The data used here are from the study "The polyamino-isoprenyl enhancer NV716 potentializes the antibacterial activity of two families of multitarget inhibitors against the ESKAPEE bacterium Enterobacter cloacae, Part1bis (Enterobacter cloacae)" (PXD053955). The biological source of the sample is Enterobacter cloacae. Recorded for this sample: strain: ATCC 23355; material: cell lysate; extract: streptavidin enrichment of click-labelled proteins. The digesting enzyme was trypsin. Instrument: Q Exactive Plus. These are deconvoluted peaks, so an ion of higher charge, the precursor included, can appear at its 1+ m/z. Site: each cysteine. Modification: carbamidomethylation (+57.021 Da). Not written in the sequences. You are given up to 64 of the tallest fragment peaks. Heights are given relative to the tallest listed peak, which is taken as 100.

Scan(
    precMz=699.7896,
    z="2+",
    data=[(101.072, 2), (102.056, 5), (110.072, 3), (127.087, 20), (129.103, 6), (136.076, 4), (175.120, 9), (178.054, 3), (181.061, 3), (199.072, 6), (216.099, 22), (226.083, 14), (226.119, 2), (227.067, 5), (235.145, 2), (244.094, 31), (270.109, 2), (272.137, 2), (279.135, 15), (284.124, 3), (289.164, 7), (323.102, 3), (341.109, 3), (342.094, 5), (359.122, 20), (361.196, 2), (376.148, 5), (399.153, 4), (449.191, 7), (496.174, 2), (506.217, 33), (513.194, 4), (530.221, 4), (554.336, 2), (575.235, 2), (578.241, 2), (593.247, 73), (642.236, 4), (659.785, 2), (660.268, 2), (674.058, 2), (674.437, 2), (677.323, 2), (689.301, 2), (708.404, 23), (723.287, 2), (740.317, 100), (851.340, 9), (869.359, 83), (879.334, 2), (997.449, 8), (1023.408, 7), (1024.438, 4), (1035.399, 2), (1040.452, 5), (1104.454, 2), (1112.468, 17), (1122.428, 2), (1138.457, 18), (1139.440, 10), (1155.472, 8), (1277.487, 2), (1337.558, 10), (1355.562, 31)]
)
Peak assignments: {"175.120": "y(1)", "289.164": "y(2)", "449.191": "y(3)", "506.217": "y(4)", "593.247": "y(5)", "740.317": "y(6)", "869.359": "y(7)", "1040.452": "y(8)", "1155.472": "y(9)", "578.241": "y(9)++", "244.094": "b(2)", "359.122": "b(3)", "530.221": "b(4)", "272.137": "y(2)-NH3", "575.235": "y(5)-H2O", "723.287": "y(6)-NH3", "851.340": "y(7)-H2O", "1138.457": "y(9)-NH3", "226.083": "b(2)-H2O", "227.067": "b(2)-NH3", "341.109": "b(3)-H2O", "342.094": "b(3)-NH3", "513.194": "b(4)-NH3", "642.236": "b(5)-NH3", "216.099": "a(2)", "102.056": "imm E"}
Leading candidate: NEDK(carb)EFSGCNR
Reliability: very likely, 90%
Elemental formula: C54H83N19O23S | Theoretical neutral mass: 1397.5630 Da | Error: +1.2 ppm | Explained intensity: 68% | Bonds covered: 9 of 10 | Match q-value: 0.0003 | Order taken from the database: N1-E2